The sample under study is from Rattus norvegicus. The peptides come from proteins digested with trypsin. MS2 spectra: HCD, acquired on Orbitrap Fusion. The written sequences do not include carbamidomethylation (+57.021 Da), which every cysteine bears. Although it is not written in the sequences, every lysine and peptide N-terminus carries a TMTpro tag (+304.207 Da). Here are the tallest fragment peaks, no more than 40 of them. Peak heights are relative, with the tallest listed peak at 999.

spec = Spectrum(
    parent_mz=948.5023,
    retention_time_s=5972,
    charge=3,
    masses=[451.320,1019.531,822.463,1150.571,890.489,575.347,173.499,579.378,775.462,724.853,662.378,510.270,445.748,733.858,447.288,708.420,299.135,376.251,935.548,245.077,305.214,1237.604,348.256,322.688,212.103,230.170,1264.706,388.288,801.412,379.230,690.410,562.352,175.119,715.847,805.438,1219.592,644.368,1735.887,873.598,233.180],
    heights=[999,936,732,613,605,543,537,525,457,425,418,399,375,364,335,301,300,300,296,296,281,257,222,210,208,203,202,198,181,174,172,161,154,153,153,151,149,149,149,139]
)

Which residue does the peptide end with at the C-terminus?
K (lysine).

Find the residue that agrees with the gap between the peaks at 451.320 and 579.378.
gap=128.058; residue=glutamine (Q); residue mass=128.059

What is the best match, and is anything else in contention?
AAQSLDEMSQTITDLLNEQK, 0.99

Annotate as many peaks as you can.
245.077 int(DE)
305.214 intact tag
348.256 a1
376.251 b1
447.288 b2
451.320 y1
562.352 y2-NH3
575.347 b3
579.378 y2
644.368 b4-H2O
662.378 b4
690.410 y3-H2O
708.420 y3
775.462 b5
805.438 y4-NH3
822.463 y4
890.489 b6
935.548 y5
1019.531 b7
1150.571 b8
1219.592 b9-H2O
1237.604 b9
1264.706 y8

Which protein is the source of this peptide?
RB1-inducible coiled-coil protein 1 (Rb1cc1, D3ZHK4), residues 620 to 639.

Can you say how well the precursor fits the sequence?
From the calculated m/z, 948.5033, an error of -1.0 ppm follows.

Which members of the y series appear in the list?
y1, y2, y3, y4, y5 and y8.

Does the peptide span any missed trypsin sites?
No site was missed.